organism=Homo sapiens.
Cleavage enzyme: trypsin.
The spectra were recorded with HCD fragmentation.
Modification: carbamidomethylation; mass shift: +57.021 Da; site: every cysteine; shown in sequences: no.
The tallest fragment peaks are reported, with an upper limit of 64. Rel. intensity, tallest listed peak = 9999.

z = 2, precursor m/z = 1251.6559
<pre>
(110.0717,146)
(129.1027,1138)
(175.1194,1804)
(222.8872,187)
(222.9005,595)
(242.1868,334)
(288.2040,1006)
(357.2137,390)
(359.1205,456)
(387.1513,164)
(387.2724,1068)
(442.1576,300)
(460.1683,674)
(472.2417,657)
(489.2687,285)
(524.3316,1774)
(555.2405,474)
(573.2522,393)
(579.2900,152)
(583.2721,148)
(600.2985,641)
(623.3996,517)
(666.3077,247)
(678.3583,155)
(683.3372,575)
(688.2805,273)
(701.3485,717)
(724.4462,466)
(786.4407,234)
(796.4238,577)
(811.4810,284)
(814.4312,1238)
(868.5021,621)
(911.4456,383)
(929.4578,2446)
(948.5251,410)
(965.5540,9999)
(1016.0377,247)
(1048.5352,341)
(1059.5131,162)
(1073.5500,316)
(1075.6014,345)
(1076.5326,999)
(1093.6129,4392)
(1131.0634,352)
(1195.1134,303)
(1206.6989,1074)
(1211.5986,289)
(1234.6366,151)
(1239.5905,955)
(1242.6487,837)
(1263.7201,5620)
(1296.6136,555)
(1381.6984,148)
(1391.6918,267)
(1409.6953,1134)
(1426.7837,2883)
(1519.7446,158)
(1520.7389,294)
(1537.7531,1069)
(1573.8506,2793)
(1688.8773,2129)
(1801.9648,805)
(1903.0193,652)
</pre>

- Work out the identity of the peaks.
  y1 175.12, y2 288.20, y3 387.27, y4 524.33, y5 623.40, y6 724.45, y7 811.48, y8 868.50, y9 965.55, y10 1093.61, y11 1206.70, y12 1263.72, y13 1426.78, y14 1573.85, y15 1688.88, y16 1801.96, y17 1903.02, y18 2+ 1016.04, y19 2+ 1073.55, y20 2+ 1131.06, y21 2+ 1195.11, b2 242.19, b3 357.21, b4 472.24, b5 600.30, b6 701.35, b7 814.43, b8 929.46, b9 1076.53, b10 1239.59, b11 1296.61, b12 1409.70, b13 1537.75, y9-NH3 948.53, y10-H2O 1075.60, b5-NH3 583.27, b6-H2O 683.34, b7-H2O 796.42, b8-H2O 911.45, b12-H2O 1391.69, b13-H2O 1519.74, b13-NH3 1520.74, a7 786.44, a9 1048.54, a10 1211.60, a12 1381.70, prec-H2O 2+ 1242.65, int DDQ 359.12, int DDQT 460.17, int PGSTVH 579.29, imm H 110.07

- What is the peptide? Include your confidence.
  LKDDQTLDFYGIQPGSTVHVLR
Match confidence: 0.99
Close rivals: n/a

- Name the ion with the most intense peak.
  The ion observed at m/z 965.5540 is y9. It represents the last 9 residues (PGSTVHVLR), charge 1+.

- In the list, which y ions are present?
  y1, y2, y3, y4, y5, y6, y7, y8, y9, y10, y11, y12, y13, y14, y15, y16, y17, y18, y19, y20 and y21.

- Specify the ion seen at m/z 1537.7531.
  What appears at m/z 1537.7531 is b13, namely the first 13 residues (LKDDQTLDFYGIQ), charge 1+.

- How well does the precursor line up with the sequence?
  Calc. m/z 1251.6530, error +2.3 ppm.